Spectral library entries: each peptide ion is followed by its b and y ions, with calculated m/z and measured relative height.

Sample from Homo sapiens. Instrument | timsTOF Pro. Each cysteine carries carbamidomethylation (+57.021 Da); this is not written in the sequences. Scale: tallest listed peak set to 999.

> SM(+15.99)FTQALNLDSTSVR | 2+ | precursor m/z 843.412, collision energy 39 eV
235.075,781 = b2
361.219,631 = y3
382.143,639 = b3
462.267,75 = y4
483.191,593 = b4
549.299,631 = y5
611.249,736 = b5
664.326,398 = y6
682.286,466 = b6
777.410,346 = y7
795.371,270 = b7
891.453,999 = y8
909.413,353 = b8
1004.537,781 = y9
1022.498,360 = b9
1075.574,353 = y10
1203.633,368 = y11
1304.680,315 = y12

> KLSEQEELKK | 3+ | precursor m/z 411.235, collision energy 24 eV
242.186,999 = b2
275.208,413 = y2
388.292,280 = y3
458.261,546 = b4
517.334,559 = y4
552.301,733 = y9++
586.320,333 = b5
646.377,453 = y5
715.362,586 = b6
774.436,133 = y6
844.405,533 = b7
903.478,346 = y7

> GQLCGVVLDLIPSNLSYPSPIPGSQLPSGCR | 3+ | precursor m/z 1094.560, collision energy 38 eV
459.202,152 = b4
481.230,341 = y9++
516.224,234 = b5
529.756,999 = y10++
576.256,424 = y5
615.292,746 = b6
634.824,360 = y12++
689.340,177 = y6
714.360,455 = b7
726.867,721 = y14++
808.398,171 = y15++
817.398,145 = y7
827.444,253 = b8
904.431,474 = y8
942.471,253 = b9
961.452,379 = y9
965.478,126 = y18++
1055.555,164 = b10
1057.520,519 = y20++
1058.505,291 = y10
1114.062,455 = y21++
1168.639,974 = b11
1355.674,82 = y13
1452.726,63 = y14
1615.790,139 = y15

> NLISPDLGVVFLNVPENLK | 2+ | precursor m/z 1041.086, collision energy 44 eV
228.134,836 = b2
341.218,489 = b3
374.240,565 = y3
428.250,999 = b4
503.282,858 = y4
525.303,109 = b5
600.335,369 = y5
640.330,489 = b6
699.404,727 = y6
753.414,597 = b7
810.436,315 = b8
813.446,630 = y7
909.504,434 = b9
926.531,988 = y8
1008.572,293 = b10
1073.599,695 = y9
1172.667,369 = y10
1441.841,239 = y13

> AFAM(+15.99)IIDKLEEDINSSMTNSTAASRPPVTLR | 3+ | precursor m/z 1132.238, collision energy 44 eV
437.185,810 = b4
550.269,999 = b5
663.353,702 = b6
682.425,391 = y6
778.380,891 = b7
888.457,756 = y17++
897.435,162 = b16++
945.479,351 = y18++
1002.021,904 = y19++
1019.559,959 = b9
1188.577,338 = y22++
1245.119,729 = y23++
1309.166,526 = y24++
1366.680,635 = y25++

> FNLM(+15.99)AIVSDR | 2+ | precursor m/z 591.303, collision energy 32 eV
262.119,471 = b2
375.203,202 = b3
377.178,227 = y3
476.246,735 = y4
522.238,289 = b4
589.330,999 = y5
593.275,268 = b5
660.367,764 = y6
706.359,252 = b6
805.428,231 = b7
807.403,322 = y7
920.487,116 = y8
1034.530,157 = y9

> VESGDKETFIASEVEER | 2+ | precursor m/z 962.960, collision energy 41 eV
433.204,734 = y3
488.199,983 = b5
532.273,999 = y4
661.315,812 = y5
745.336,156 = b7
819.384,312 = y7
1079.537,406 = y9
1106.536,702 = b10
1177.573,749 = b11
1180.584,406 = y10
1264.606,515 = b12
1309.627,156 = y11

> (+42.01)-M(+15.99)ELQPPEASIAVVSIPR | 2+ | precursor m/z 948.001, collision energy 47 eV
190.053,321 = b1
272.172,435 = y2
319.096,999 = b2
385.256,404 = y3
432.180,870 = b3
472.288,419 = y4
560.238,352 = b4
571.356,600 = y5
657.291,171 = b5
670.425,176 = y6
741.462,186 = y7
854.546,140 = y8
941.578,316 = y9
954.424,321 = b8
1012.615,305 = y10
1141.658,57 = y11
1238.710,528 = y12
1335.763,171 = y13
1463.822,347 = y14

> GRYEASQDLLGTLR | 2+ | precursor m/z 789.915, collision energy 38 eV
288.203,679 = y2
389.251,230 = y3
446.272,999 = y4
506.236,559 = b4
559.356,350 = y5
577.273,240 = b5
672.440,440 = y6
787.467,250 = y7
792.363,739 = b7
907.390,519 = b8
915.526,290 = y8
1002.558,649 = y9
1020.474,380 = b9
1133.559,100 = b10
1202.638,100 = y11

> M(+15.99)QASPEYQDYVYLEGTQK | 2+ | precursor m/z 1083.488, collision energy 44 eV
347.138,999 = b3
433.241,440 = y4
434.170,413 = b4
562.283,133 = y5
675.367,306 = y6
838.430,440 = y7
937.499,133 = y8
1100.562,533 = y9

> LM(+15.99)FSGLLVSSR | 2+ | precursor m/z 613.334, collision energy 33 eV
261.127,358 = b2
262.151,324 = y2
349.183,234 = y3
408.195,338 = b3
448.251,613 = y4
552.249,303 = b5
561.336,303 = y5
665.333,200 = b6
674.420,76 = y6
731.441,648 = y7
818.473,462 = y8
877.485,496 = b8
965.541,999 = y9
1112.577,248 = y10